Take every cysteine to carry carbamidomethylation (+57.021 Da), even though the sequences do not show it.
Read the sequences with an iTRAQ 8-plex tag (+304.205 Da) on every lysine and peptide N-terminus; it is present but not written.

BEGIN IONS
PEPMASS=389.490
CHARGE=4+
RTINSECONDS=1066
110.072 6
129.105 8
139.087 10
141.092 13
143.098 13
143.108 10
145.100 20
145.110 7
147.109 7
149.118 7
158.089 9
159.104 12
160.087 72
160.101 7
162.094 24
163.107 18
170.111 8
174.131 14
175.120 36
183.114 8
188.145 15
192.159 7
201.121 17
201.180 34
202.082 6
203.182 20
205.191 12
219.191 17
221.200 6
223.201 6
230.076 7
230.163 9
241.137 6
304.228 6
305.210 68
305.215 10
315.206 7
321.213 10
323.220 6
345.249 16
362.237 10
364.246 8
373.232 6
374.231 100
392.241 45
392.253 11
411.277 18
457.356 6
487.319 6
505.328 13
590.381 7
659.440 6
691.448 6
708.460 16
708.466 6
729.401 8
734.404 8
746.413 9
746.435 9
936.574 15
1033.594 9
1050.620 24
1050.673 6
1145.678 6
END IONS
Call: SLNDITKR (very high)
Mods: only the fixed ones; Matched intensity: 23%; Bonds covered: 6 of 7; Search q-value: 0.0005; Protein: ATP synthase peripheral stalk subunit OSCP, mitochondrial (Atp5po, Q9DB20); Residues: 91-98; Neutral mass: 1553.931 Da; Order taken from the database: T6-K7
Peak annotations:
175.120	y1
708.466	y3
411.277	y4^2
936.574	y5
1050.620	y6
392.241	b1
505.328	b2
734.404	b4
590.381	y2-NH3
691.448	y3-NH3
1033.594	y6-NH3
1145.678	y7-H2O
487.319	b2-H2O
364.246	a1
305.215	whole tag

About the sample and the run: The origin of the sample is Mus musculus. Experimental condition: material: cultured fibroblast cells; time: 24 h treatment; medium: DMEM with 10% fetal bovine serum; mixed in run: normal NIH-3T3 and Ras-transformed NIH-3T3 cells treated with vehicle (DMSO), geldanamycin, PU-H71 or pochoxime A. The proteins were cleaved with trypsin. Instrument = TripleTOF 5600.